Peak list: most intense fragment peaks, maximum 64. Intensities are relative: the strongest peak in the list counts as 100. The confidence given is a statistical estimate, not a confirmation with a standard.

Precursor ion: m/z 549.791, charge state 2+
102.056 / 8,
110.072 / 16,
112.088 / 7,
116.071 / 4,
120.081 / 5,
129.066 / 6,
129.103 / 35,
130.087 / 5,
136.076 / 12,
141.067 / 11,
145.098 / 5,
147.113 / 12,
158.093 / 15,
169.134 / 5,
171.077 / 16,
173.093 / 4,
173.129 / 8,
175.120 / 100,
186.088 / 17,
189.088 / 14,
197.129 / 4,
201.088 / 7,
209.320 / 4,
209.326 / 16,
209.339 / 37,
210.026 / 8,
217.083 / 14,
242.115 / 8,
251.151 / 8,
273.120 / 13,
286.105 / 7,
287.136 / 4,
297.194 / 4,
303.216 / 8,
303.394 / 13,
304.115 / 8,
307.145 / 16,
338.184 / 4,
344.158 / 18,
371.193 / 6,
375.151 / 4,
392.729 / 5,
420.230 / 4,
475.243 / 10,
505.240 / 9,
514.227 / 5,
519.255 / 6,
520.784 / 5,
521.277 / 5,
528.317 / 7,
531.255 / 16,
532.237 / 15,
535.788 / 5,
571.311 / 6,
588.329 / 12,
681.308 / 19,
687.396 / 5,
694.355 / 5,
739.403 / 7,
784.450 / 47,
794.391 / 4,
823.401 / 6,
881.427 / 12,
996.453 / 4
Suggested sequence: GGAEPVIHYR
Probability correct: 99%
Calculated monoisotopic mass: 1097.5618 Da; Share of listed intensity explained: 36%; Cleavages seen: 8 of 9; Order taken from the database: G2-A3
Ions assigned:
102.056 / 8 "immonium E",
110.072 / 16 "immonium H",
112.088 / 7 "immonium R-17",
116.071 / 4 "?",
120.081 / 5 "?",
129.066 / 6 "?",
129.103 / 35 "?",
130.087 / 5 "?",
136.076 / 12 "immonium Y",
141.067 / 11 "?",
145.098 / 5 "?",
147.113 / 12 "?",
158.093 / 15 "a3",
169.134 / 5 "?",
171.077 / 16 "?",
173.093 / 4 "?",
173.129 / 8 "?",
175.120 / 100 "y1",
186.088 / 17 "b3",
189.088 / 14 "?",
197.129 / 4 "?",
201.088 / 7 "?",
209.320 / 4 "?",
209.326 / 16 "?",
209.339 / 37 "?",
210.026 / 8 "?",
217.083 / 14 "?",
242.115 / 8 "?",
251.151 / 8 "?",
273.120 / 13 "?",
286.105 / 7 "?",
287.136 / 4 "?",
297.194 / 4 "?",
303.216 / 8 "?",
303.394 / 13 "?",
304.115 / 8 "?",
307.145 / 16 "?",
338.184 / 4 "y2",
344.158 / 18 "?",
371.193 / 6 "?",
375.151 / 4 "?",
392.729 / 5 "y6(2+)",
420.230 / 4 "?",
475.243 / 10 "y3",
505.240 / 9 "?",
514.227 / 5 "?",
519.255 / 6 "?",
520.784 / 5 "?",
521.277 / 5 "y9(2+)",
528.317 / 7 "?",
531.255 / 16 "?",
532.237 / 15 "?",
535.788 / 5 "?",
571.311 / 6 "?",
588.329 / 12 "y4",
681.308 / 19 "?",
687.396 / 5 "y5",
694.355 / 5 "?",
739.403 / 7 "?",
784.450 / 47 "y6",
794.391 / 4 "?",
823.401 / 6 "?",
881.427 / 12 "?",
996.453 / 4 "?"

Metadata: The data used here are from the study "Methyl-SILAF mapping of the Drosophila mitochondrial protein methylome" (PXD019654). The sample under study is from Drosophila melanogaster. The peptides come from proteins digested with trypsin. Peptide fragmentation: HCD.